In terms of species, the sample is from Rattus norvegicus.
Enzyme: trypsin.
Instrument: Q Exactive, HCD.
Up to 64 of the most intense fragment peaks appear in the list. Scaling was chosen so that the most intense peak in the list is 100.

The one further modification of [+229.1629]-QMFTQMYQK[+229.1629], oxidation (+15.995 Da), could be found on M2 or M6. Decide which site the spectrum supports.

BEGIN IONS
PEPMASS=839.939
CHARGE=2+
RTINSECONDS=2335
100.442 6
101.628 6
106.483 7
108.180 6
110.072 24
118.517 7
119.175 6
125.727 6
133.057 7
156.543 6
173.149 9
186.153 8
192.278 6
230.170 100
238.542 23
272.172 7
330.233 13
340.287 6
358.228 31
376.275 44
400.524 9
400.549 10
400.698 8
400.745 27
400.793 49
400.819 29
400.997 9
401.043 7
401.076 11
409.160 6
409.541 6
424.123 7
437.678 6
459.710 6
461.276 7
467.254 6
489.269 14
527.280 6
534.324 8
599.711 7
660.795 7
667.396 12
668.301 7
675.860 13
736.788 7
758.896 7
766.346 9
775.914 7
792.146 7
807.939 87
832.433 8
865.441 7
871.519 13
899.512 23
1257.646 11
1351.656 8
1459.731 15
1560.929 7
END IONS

The evidence from b2 at 489.269 and b5 at 865.441 fits M6 and not M2. The site of modification is M6; the peptide is [+229.1629]-QMFTQM[+15.9949]YQK[+229.1629].

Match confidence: 98%
Fragment assignments: 230.17 (cleaved tag) | 330.23 (a1) | 358.23 (b1) | 376.28 (y1) | 461.28 (a2) | 489.27 (b2) | 667.40 (y3) | 807.94 (p-CH4SO++) | 865.44 (b5) | 1257.65 (y8-CH4SO)